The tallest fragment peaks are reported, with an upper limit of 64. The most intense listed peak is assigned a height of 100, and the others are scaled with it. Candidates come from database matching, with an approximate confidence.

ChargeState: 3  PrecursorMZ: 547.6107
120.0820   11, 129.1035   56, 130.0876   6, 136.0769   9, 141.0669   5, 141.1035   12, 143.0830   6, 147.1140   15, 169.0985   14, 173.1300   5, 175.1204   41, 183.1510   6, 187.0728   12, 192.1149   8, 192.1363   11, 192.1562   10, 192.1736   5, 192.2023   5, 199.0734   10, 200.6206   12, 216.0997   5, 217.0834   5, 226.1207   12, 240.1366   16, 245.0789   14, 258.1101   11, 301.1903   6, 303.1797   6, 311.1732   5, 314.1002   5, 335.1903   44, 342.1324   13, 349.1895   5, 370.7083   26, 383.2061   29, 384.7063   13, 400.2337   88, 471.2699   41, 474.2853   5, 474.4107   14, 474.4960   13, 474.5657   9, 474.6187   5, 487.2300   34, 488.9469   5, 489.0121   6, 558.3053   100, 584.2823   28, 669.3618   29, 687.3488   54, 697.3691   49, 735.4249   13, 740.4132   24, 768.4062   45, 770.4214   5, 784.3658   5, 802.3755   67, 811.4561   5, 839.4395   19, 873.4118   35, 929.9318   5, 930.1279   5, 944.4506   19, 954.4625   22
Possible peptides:
  SQRDPLAADESAPQR: secure, 99%
Molecular formula: C66H109N23O26; Monoisotopic mass: 1639.7914 Da; Precursor mass error: +11.5 ppm; Matched intensity: 67%; Cleavages seen: 12 of 14; From protein: Protein LTV1 homolog (LTV1, Q96GA3); Organism: Homo sapiens
Interpreted peaks: int(AP-CO) 141.1035, int(AA) 143.0830, int(AP) 169.0985, y1+ 175.1204, int(AD) 187.0728, b2-NH3+ 199.0734, y3++ 200.6206, b2+ 216.0997, int(ES) 217.0834, int(PQ) 226.1207, int(DE) 245.0789, int(AAD) 258.1101, y2+ 303.1797, b6++ 349.1895, y3-NH3+ 383.2061, b7++ 384.7063, y3+ 400.2337, y4+ 471.2699, b4+ 487.2300, y5+ 558.3053, b5+ 584.2823, y6+ 687.3488, b6+ 697.3691, a7+ 740.4132, b7+ 768.4062, y7-H2O+ 784.3658, y7+ 802.3755, b8+ 839.4395, y8+ 873.4118, y9+ 944.4506

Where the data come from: The sample originates from Homo sapiens. Sample conditions: strain: HEK293T; material: cells; genotype: stable expression of C-terminal SFB-tagged SLX4IP; treatment: mitomycin C; dose: 100 ng/ml; time: 24 h; extract: tandem affinity purification (streptavidin and S-protein beads). Digestion of the proteins employed trypsin. Measured on Q Exactive (HCD).